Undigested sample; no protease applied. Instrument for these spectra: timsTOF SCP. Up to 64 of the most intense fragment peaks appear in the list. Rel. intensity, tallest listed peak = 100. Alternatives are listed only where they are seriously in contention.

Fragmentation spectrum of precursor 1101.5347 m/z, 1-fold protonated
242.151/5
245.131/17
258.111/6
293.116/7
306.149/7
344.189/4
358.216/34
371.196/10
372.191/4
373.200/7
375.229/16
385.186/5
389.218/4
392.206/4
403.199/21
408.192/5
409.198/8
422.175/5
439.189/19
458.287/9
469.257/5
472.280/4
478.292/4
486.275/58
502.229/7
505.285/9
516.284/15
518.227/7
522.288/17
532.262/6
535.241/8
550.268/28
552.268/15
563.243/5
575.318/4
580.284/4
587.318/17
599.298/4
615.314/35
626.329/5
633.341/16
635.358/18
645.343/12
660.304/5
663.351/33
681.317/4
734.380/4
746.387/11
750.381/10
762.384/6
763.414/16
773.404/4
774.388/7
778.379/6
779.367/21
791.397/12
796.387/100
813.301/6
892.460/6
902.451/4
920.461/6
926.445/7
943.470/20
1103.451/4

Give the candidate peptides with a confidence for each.
SAFPFLQEY
Chance of being right: 99%

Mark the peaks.
796.39: y6; 486.28: PFLQ internal; 615.31: PFLQE internal; 358.22: PFL internal; 663.35: b6; 550.27: b5; 779.37: y6-NH3; 403.20: b4; 943.47: y7; 439.19: y3; 635.36: a6; 245.13: FP internal; 763.41: a7; 552.27: y4; 645.34: b6-H2O; 791.40: b7; 371.20: LQE internal; 505.29: FPFL internal; 535.24: y4-NH3; 926.45: y7-NH3; 774.39: b7-NH3; 293.12: y2-H2O; 306.15: b3; 778.38: y6-H2O; 920.46: b8; 258.11: QE internal; 532.26: b5-H2O; 892.46: a8; 385.19: b4-H2O; 242.15: LQ internal; 681.32: y5-H2O; 902.45: b8-H2O; 773.40: b7-H2O; 389.22: FLQ internal

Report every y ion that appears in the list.
y3, y4, y6 and y7.

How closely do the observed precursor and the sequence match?
Error +8.7 ppm vs. calculated m/z 1101.5251.